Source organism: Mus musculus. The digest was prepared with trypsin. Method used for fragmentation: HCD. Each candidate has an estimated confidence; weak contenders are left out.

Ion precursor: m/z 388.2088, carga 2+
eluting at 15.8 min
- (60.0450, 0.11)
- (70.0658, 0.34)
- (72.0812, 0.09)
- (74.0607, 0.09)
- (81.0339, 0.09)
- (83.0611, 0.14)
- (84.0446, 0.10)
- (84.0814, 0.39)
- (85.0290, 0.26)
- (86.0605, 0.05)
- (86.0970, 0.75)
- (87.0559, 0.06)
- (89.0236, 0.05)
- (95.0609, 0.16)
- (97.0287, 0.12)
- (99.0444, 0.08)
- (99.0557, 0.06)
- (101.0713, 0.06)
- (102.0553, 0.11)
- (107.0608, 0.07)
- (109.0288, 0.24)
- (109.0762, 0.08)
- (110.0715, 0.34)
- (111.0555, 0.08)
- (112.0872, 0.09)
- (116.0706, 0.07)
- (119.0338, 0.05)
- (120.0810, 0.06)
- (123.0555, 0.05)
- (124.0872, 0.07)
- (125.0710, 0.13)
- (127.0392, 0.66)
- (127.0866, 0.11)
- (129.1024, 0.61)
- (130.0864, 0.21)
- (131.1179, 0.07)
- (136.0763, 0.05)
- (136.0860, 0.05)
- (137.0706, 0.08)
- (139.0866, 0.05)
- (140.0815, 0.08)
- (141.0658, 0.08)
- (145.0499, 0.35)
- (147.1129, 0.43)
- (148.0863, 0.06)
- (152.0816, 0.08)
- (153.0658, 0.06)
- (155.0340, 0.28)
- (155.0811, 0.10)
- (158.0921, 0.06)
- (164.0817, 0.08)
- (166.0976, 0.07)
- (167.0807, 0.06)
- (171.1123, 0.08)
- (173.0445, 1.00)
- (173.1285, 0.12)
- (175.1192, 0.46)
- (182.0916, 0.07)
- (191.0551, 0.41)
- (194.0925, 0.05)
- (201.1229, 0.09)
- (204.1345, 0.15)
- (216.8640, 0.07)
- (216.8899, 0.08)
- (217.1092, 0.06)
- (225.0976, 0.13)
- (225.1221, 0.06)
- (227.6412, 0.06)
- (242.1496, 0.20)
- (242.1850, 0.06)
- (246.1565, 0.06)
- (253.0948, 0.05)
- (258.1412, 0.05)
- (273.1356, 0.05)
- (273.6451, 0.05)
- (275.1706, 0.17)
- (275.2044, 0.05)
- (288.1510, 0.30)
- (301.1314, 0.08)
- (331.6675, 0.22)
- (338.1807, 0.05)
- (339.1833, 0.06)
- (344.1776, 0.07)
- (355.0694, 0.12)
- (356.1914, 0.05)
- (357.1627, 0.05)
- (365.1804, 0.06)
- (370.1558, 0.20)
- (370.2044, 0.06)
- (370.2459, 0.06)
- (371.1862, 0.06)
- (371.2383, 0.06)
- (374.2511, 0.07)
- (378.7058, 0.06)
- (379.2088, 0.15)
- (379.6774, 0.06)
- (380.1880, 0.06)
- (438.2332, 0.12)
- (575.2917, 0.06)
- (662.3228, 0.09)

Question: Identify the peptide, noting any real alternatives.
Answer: ISHYAGK
Probability: 99%

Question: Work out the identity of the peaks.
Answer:
immonium S 60.0450
immonium K-NH3 84.0814
immonium L/I 86.0970
immonium H 110.0715
y1-H2O+ 129.1024
y1-NH3+ 130.0864
immonium Y 136.0763
y1+ 147.1129
a2+ 173.1285
b2+ 201.1229
y2+ 204.1345
y3-NH3+ 258.1412
y3+ 275.1706
y5++ 288.1510
y6++ 331.6675
b3+ 338.1807
y4+ 438.2332
y5+ 575.2917
y6+ 662.3228

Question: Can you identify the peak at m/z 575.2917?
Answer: Peak m/z 575.2917 -> y5+: the last 5 residues (HYAGK), charge 1+.

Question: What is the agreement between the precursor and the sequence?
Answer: m/z (calc) = 388.2085; error = +0.8 ppm.

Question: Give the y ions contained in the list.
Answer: y1, y2, y3, y4, y5 and y6.